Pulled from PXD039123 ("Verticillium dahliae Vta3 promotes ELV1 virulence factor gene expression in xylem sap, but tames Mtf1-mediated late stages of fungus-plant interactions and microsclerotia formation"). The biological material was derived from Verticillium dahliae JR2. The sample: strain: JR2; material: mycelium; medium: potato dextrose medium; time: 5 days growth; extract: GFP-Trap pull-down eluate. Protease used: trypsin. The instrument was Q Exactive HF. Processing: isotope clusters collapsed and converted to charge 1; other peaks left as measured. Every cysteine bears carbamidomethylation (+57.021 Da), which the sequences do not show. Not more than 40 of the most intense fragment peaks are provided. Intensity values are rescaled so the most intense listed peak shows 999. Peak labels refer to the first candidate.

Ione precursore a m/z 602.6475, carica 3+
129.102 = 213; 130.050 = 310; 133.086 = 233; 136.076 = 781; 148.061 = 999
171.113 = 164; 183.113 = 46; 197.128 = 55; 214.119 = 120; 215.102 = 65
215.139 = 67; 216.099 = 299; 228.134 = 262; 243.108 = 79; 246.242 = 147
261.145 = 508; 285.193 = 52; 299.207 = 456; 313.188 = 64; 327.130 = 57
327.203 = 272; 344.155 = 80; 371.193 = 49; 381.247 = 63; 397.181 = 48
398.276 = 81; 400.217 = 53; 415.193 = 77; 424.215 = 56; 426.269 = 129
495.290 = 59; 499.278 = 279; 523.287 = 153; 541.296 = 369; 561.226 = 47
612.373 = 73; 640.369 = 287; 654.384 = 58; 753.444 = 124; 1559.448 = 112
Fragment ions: y1-H2O+ 130.050; immonium Y 136.076; y1+ 148.061; b2+ 171.113; internal GGV 214.119; internal VD 215.102; internal TN 216.099; b3+ 228.134; internal NQ 243.108; y2+ 261.145; a4+ 299.207; internal GGVV 313.188; b4+ 327.203; internal TNQ 344.155; y3-H2O+ 371.193; a5+ 398.276; internal ASQL 400.217; internal TNQA 415.193; b5+ 426.269; b6-H2O+ 523.287; b6+ 541.296; a7+ 612.373; b7+ 640.369; b8+ 753.444
Best match: LGGVVDVLYTNQASQLE
Estimated confidence: 0.99
Modified residues: none | Theoretical neutral mass: 1804.9207 Da | Protein's organism: Verticillium dahliae | Precursor neutral mass: 1804.921 Da